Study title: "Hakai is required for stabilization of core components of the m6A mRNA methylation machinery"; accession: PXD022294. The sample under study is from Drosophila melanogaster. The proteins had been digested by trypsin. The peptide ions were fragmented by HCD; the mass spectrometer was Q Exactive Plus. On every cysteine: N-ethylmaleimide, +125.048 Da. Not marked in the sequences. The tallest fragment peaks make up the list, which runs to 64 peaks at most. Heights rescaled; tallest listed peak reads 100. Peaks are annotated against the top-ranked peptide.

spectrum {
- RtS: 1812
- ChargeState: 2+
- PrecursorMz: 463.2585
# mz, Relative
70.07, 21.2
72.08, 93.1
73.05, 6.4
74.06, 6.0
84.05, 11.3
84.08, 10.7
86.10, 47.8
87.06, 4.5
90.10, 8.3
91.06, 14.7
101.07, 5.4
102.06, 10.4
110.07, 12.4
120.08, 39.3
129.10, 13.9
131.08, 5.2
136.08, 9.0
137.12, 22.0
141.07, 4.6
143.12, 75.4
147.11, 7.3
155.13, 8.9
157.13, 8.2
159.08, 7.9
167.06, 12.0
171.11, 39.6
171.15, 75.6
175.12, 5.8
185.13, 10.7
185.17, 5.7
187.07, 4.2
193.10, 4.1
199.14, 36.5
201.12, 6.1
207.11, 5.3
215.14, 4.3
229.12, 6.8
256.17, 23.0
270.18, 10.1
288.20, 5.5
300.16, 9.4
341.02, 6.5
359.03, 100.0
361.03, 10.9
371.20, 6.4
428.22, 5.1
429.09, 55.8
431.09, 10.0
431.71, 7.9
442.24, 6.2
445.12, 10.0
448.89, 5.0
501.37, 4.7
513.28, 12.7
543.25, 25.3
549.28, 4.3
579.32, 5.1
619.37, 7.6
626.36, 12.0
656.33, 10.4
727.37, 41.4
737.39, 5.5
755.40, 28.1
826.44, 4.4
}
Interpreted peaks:
* 155.13 = y1 +K(+8)
* 256.17 = y2 +T
* 371.20 = y3 +D
* 428.22 = y4 +G
* 543.25 = y5 +D
* 656.33 = y6 +L
* 727.37 = y7 +A
* 826.44 = y8 +V
* 199.14 = b2 +VV
* 270.18 = b3 +A
* 137.12 = y1-H2O
* 171.15 = a2
* 300.16 = internal ALD
* 72.08 = V immonium
* 74.06 = T immonium
* 86.10 = L/I immonium
Putative peptide: VVALDGDTK(+8) (prob. 99%)
PTMs: a heavy SILAC label on K9; Mass error: +1.8 ppm; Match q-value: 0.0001; Protein match: transketolase (Tkt, Q9VHN7); Location: 339-347; Taxon: Drosophila melanogaster; Order taken from the database: none